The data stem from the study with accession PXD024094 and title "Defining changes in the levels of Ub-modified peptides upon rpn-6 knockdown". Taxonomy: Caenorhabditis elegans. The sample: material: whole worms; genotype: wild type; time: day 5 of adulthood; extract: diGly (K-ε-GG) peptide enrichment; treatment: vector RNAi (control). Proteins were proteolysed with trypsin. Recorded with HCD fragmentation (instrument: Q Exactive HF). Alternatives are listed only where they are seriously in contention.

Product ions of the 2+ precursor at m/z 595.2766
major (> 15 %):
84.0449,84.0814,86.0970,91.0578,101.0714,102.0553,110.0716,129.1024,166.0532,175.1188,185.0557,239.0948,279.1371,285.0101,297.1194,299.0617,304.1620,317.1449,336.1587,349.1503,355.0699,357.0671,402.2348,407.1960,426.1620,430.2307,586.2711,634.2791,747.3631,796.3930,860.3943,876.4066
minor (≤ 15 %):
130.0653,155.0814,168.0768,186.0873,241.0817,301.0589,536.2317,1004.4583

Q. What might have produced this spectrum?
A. QGQELSNEER (secure, 99%)

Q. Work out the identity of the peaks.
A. 175.1188 -> y1; 304.1620 -> y2; 634.2791 -> y5; 747.3631 -> y6; 876.4066 -> y7; 1004.4583 -> y8; 186.0873 -> b2; 168.0768 -> b2-H2O; 297.1194 -> b3-NH3; 426.1620 -> b4-NH3; 101.0714 -> a1; 586.2711 -> precursor-H2O++; 84.0449 -> imm. E-H2O; 86.0970 -> imm. L/I; 102.0553 -> imm. E

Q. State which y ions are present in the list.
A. y1, y2, y5, y6, y7 and y8.

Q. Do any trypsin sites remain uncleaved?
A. Zero.

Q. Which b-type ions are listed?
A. b2.

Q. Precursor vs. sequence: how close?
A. Calculation gives m/z 595.2758, hence an error of +1.3 ppm.